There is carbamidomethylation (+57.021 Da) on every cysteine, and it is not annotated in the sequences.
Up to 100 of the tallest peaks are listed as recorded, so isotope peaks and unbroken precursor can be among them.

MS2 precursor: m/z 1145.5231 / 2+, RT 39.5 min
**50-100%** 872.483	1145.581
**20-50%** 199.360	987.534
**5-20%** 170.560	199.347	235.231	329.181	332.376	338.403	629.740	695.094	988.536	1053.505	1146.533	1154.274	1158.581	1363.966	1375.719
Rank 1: M[Oxidation]QFTM[Oxidation]DEPYKDPTTNIQAK - 0.60
Observed mass: 2289.032 Da
Explained peaks: 329.181: y3-NH3, 872.483: y8, 1375.719: y12

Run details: organism=Schistosoma mansoni. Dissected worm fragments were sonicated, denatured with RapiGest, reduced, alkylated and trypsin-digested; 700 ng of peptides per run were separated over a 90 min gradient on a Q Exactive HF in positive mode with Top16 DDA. The sample: material: esophageal fragment of adult worm; time: adult, 45 days after mouse infection. Digest: trypsin. Spectrometer: Q Exactive HF.